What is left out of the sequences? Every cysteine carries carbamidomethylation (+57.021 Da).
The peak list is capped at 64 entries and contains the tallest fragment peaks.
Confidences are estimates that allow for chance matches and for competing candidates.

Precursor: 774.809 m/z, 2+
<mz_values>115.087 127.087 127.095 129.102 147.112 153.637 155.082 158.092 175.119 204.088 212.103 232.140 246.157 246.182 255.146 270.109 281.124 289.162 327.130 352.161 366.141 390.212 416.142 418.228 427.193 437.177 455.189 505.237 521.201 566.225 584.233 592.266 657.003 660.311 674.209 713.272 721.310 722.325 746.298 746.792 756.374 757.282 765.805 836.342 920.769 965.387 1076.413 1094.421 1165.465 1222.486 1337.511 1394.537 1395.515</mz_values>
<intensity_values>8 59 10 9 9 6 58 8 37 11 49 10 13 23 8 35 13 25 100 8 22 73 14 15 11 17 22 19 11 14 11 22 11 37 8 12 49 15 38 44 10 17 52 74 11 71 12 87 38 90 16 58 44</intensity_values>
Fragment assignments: {"175.119": "y(1)+ +R", "232.140": "y(2)+ +G", "289.162": "y(3)+ +G", "390.212": "y(4)+ +T", "505.237": "y(5)+ +N[+0.9840]", "592.266": "y(6)+ +S", "721.310": "y(7)+ +E", "836.342": "y(8)+ +D", "965.387": "y(9)+ +E", "1094.421": "y(10)+ +E", "1165.465": "y(11)+ +A", "1222.486": "y(12)+ +G", "1337.511": "y(13)+ +D", "1394.537": "y(14)+ +G", "746.298": "y(15)++ +P", "155.082": "b(2)+ +GP", "212.103": "b(3)+ +G", "327.130": "b(4)+ +D", "455.189": "b(6)+ +GA", "584.233": "b(7)+ +E", "713.272": "b(8)+ +E", "158.092": "y(1)-NH3+", "1076.413": "y(10)-H2O+", "366.141": "b(5)-H2O+", "437.177": "b(6)-H2O+", "566.225": "b(7)-H2O+", "127.087": "a(2)+", "427.193": "a(6)+", "765.805": "precursor-H2O++", "270.109": "int(PGD)"}
Rank 1: GPGDGAEEDESN[+0.9840]TGGR
Match confidence: 0.99
PTMs: deamidation on N12; Formula: C58H89N19O31; Intensity explained: 77%; Protein match: Cell cycle exit and neuronal differentiation protein 1 (Cend1, Q9JKC6); Residues: 99-114; Precursor neutral mass: 1547.603 Da

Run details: The sample derives from Mus musculus. Conditions of this sample: material: brain tryptic digest; dose: 100 ng peptide injected. Digestion protease: trypsin. Note that the data were acquired on Q Exactive with HCD fragmentation.